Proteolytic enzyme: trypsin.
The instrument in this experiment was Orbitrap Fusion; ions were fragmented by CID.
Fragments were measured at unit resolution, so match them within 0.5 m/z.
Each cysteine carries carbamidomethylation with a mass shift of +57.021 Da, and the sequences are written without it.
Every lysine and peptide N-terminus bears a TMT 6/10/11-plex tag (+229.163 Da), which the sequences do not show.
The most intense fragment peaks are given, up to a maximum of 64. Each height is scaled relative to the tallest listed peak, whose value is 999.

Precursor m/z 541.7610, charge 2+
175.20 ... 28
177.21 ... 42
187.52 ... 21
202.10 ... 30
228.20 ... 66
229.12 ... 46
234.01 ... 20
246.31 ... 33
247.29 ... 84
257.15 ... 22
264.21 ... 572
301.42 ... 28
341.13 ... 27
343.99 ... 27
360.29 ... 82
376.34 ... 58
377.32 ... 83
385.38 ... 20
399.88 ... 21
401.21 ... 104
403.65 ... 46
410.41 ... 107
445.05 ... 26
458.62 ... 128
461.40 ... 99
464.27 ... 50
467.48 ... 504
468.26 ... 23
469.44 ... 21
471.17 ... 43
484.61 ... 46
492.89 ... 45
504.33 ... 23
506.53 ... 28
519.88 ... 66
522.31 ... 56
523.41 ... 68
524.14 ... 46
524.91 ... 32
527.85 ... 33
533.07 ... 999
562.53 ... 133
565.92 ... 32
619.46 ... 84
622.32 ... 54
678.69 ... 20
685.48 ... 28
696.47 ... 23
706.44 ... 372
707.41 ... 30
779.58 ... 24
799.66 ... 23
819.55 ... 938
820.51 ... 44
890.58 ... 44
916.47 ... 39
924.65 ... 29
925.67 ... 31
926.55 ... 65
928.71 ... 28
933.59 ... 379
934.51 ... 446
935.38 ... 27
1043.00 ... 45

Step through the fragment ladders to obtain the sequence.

The precursor m/z of 541.7610 at charge 2+ translates to a neutral mass of 1081.507 Da.

y series read C-terminus first; origin at water plus a proton (19.018):
y2 264.21: +245.19 = a gap that may be M + N (this step gives no order)
y3 377.32: +113.11 = L/I
y4 464.27: +86.95 = S
y6 622.32: +158.05 = a gap that may be A + S, or G + T (this step gives no order)
From the end of the y ladder to the whole peptide (MH+): 460.19 = a gap that may be A + C(+57.02), after taking off the terminal +229.16 (this step gives no order)

The b series is read from the N-terminus and starts from a proton (1.007):
b1 301.42: +300.41 = A with the terminal +229.16
b2 461.40: +159.98 = C(+57.02)
b3 562.53: +101.13 = T
b4 619.46: +56.93 = G
b5 706.44: +86.98 = S
b6 819.55: +113.11 = L/I
b7 933.59: +114.04 = N
MH+ less water exceeds the last b ion by 130.91, corresponding to M

Match = ACTGSLNM, mass (calc.) = 1081.510 Da. Caveat: nothing in these steps tells L from I.

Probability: 99%
Fragment ions: precursor-H2O(2+) 533.07; b6 819.55; y2 264.21; b7 933.59; b5 706.44; b3 562.53; b2 461.40; y2-NH3 247.29; b4 619.46; y3 377.32; y3-NH3 360.29; y6 622.32; y4 464.27; b6 iso1 820.51; b7-NH3 916.47; b5 iso1 707.41; b1 301.42; y5-NH3 504.33